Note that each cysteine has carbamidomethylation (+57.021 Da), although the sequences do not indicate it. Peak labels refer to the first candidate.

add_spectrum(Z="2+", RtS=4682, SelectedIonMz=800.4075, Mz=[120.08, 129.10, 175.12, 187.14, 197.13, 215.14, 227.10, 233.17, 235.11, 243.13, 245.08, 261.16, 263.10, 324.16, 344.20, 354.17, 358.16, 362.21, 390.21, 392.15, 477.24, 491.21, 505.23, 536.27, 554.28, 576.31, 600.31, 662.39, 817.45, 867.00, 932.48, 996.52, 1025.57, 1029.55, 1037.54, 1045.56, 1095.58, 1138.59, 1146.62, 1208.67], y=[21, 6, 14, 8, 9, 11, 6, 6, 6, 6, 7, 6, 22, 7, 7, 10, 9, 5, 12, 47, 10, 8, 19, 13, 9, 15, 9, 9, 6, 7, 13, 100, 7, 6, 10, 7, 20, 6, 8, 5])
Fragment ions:
m/z 175.12: y1 +R
m/z 996.52: y8
m/z 1095.58: y9 +V
m/z 1208.67: y10 +I
m/z 263.10: b2 +FD
m/z 392.15: b3 +E
m/z 505.23: b4 +I
m/z 235.11: a2
m/z 477.24: a4
m/z 197.13: int(VP)
m/z 215.14: int(EI-CO)
m/z 233.17: int(LF-CO)
m/z 243.13: int(EI)
m/z 245.08: int(DE)
m/z 261.16: int(LF)
m/z 358.16: int(DEI)
m/z 120.08: immonium F
Peptide call: FDEIVPVSLFYDR, probable
Monoisotopic mass: 1598.7981 Da
Precursor mass error: +1.5 ppm
Intensity explained: 62%
Backbone bonds with an ion: 5 of 12
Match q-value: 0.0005
Taxon: Psylliodes chrysocephalus
Observed mass: 1598.800 Da

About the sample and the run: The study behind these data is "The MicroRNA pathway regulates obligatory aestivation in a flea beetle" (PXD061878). Sample from Psylliodes chrysocephalus. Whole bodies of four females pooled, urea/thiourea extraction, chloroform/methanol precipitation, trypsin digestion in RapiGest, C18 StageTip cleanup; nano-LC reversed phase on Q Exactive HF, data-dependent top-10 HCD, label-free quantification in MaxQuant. Conditions of this sample: material: whole body, adult females (pool of 4). Protease used: trypsin. MS2 fragmentation method: HCD.